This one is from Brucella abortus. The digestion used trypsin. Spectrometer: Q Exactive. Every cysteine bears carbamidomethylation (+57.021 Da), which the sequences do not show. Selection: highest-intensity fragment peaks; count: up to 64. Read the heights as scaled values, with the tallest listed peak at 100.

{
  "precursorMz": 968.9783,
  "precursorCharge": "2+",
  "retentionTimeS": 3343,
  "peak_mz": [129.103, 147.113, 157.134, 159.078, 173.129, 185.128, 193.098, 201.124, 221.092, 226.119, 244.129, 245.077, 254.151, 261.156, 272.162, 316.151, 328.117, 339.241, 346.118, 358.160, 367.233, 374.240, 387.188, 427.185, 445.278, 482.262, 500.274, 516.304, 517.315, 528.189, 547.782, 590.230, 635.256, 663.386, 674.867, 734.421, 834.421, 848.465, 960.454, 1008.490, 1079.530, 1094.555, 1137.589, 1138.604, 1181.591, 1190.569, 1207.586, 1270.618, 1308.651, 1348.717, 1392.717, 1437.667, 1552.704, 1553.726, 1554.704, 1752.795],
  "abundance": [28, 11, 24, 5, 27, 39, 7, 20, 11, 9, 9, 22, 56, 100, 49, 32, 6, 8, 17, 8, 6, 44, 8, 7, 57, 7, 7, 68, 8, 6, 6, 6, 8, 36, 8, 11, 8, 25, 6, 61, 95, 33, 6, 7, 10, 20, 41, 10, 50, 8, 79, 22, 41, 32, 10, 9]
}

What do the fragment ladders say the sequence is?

Neutral precursor mass: 1935.942 Da, from m/z 968.9783 at charge 2+.

y ladder as read from the C-terminus, with water plus a proton (19.018) as the base:
y1 147.113: +128.095 = K
y2 261.156: +114.043 = N
y3 374.240: +113.084 = L/I
y4 445.278: +71.038 = A
y5 516.304: +71.026 = A
y6 663.386: +147.082 = F
y7 734.421: +71.035 = A
y8 848.465: +114.044 = N
y9 1008.490: +160.025 = C(+57.02)
y10 1079.530: +71.040 = A
y11 1207.586: +128.056 = Q
y12 1308.651: +101.065 = T
y14 1552.704: +244.053 = tentatively D + E, order unknown
Gap from the last y ion to MH+: 384.25 = residues not identified by this step

Stepping through the b ions from the N-terminus, beginning from a proton (1.007):
b2 185.128: +184.121 = tentatively A + L/I, order unknown
b3 272.162: +87.034 = S
b5 500.274: +228.112 = tentatively D + L/I, or E + V, or M + P, order unknown

Between the cleavages of b 272.162 and y 1552.704, by the precursor mass: 113.09 = L/I
Between the cleavages of b 500.274 and y 1552.704, by the precursor mass: 115.02 = D
Between the cleavages of b 500.274 and y 1308.651, by the precursor mass: 129.03 = E

These steps get as far as (184.121 Da)SLDETQACNAFAALNK, leaving the gaps open. Mass does not tell L from I, so L stands for either.

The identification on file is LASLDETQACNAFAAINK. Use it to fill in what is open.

184.121: LA, 184.121 by calculation
Total: 1935.936 Da calculated, 1935.942 Da from the precursor.

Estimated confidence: near certain
What each peak is: 147.113 = y1, 261.156 = y2, 374.240 = y3, 445.278 = y4, 516.304 = y5, 663.386 = y6, 734.421 = y7, 848.465 = y8, 1008.490 = y9, 1079.530 = y10, 1207.586 = y11, 1308.651 = y12, 1437.667 = y13, 1552.704 = y14, 1752.795 = y16, 185.128 = b2, 272.162 = b3, 500.274 = b5, 129.103 = y1-18, 244.129 = y2-17, 1190.569 = y11-17, 254.151 = b3-18, 367.233 = b4-18, 482.262 = b5-18, 157.134 = a2, 960.454 = parent-17^2+, 159.078 = int. AS, 173.129 = int. SL-28, 201.124 = int. SL, 245.077 = int. DE, 316.151 = int. SLD, 346.118 = int. ACN, 358.160 = int. LDE, 387.188 = int. ASLD